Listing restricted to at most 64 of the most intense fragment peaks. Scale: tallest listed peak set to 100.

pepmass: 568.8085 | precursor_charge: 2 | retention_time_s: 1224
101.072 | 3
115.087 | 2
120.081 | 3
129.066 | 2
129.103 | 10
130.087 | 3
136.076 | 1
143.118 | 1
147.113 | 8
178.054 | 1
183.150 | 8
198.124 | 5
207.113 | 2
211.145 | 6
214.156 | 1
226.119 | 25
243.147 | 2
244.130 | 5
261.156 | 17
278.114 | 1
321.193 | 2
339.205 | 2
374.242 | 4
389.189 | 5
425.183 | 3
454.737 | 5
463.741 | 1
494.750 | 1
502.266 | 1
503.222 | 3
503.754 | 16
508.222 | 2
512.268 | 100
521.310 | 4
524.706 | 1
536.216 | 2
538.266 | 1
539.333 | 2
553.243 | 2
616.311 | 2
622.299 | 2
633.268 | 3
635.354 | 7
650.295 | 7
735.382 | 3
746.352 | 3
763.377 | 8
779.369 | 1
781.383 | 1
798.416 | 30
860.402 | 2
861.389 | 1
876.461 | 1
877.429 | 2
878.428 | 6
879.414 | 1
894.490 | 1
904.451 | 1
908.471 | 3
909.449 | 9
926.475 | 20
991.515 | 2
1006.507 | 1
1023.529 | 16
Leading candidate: IPQYNFINK
Reliability: very strong
Modifications: none; Formula: C54H81N13O14; Explained intensity: 86%; Bonds covered: 8 of 8; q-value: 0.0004; Protein: Protein SPMIP2 (SPMIP2, Q96LM5); Neutral mass: 1135.602 Da
Assigned peaks:
imm Q 101.072
imm F 120.081
y1-18 129.103
y1-17 130.087
imm Y 136.076
y1 147.113
a2 183.150
int(PQ-28) 198.124
b2 211.145
int(PQ) 226.119
y2-18 243.147
y2-17 244.130
y2 261.156
int(YN) 278.114
b3-18 321.193
b3 339.205
y3 374.242
int(YNF) 425.183
y7^2 463.741
b4 502.266
y8-17^2 503.754
y8^2 512.268
y4 521.310
int(YNFI) 538.266
int(QYNF) 553.243
b5 616.311
y5 635.354
int(PQYNF) 650.295
a6 735.382
b6-17 746.352
b6 763.377
y6-17 781.383
y6 798.416
b7 876.461
y7-17 909.449
y7 926.475
y8-17 1006.507
y8 1023.529

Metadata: The origin of the sample is Homo sapiens. Conditions of this sample: material: sperm; extract: acid-extracted protamines, gel bands of protamine 1 and 2. Proteolysis: trypsin. Instrument used: Orbitrap Fusion Lumos.